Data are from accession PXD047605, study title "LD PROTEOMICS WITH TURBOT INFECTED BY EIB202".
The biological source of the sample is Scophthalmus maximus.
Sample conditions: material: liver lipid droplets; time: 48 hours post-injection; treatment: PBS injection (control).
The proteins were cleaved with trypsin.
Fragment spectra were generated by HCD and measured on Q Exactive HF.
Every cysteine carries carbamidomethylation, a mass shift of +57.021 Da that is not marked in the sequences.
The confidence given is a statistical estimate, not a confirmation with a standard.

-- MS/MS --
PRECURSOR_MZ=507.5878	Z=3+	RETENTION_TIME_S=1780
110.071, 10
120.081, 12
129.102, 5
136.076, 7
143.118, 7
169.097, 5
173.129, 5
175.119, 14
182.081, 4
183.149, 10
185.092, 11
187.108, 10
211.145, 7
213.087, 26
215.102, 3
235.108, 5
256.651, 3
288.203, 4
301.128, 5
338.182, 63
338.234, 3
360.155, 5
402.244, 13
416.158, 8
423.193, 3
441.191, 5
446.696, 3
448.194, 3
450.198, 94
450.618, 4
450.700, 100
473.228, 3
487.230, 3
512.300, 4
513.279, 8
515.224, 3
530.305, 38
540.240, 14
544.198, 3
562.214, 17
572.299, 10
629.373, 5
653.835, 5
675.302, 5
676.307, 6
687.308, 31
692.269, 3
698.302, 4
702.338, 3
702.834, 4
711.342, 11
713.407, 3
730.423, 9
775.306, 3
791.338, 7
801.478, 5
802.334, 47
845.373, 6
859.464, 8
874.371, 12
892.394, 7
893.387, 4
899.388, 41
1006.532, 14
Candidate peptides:
  VDYHFETVQNLR [secure, 99%]
PTMs: none | Formula: C68H101N19O21 | Calculated mass: 1519.7419 Da | Share of listed intensity explained: 29% | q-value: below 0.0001 | Order not shown by the fragments: none
Fragment assignments:
530.305,y4
175.119,y1
1006.532,y8
402.244,y3
874.371,b7-H2O
120.081,imm F
711.342,y11^2+
187.108,a2
572.299,y9^2+
110.071,imm H
730.423,y6
513.279,y4-NH3
416.158,internal-DYH
859.464,y7
136.076,imm Y
791.338,b6
629.373,y5
653.835,y10^2+
360.155,b3-H2O
288.203,y2
702.834,y11-NH3^2+
702.338,y11-H2O^2+
448.194,internal-YHF
515.224,b4
215.102,b2
446.696,b7^2+
487.230,b8-H2O^2+
Probably mixed in: IPDFSDYR (2+), giving b2 211.145, y2 338.182, y4 540.240, b6 675.302, y5 687.308, y6 802.334, y7 899.388